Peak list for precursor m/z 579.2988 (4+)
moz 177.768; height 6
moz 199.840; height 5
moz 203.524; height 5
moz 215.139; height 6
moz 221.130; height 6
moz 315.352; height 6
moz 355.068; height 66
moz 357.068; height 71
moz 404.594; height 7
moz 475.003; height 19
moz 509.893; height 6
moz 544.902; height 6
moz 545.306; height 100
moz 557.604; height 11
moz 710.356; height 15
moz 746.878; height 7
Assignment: VRRPDLTYATMDHNVPTTAR - 60%
Peak identities: 545.306: y5, 710.356: b12^2+, 557.604: b14^3+

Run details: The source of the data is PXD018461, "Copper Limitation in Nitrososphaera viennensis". Source species: Nitrososphaera viennensis EN76. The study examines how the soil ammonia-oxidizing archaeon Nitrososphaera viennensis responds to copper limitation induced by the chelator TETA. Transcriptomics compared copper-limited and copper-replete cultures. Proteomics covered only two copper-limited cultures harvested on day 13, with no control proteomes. The sample: strain: EN76; material: cells; treatment: copper limitation (TETA chelator); time: 13 days; extract: TRIzol protein extract. Cleavage enzyme: trypsin. The instrument in this experiment was Q Exactive Plus. Note that fragments of known charge are reported as if singly charged.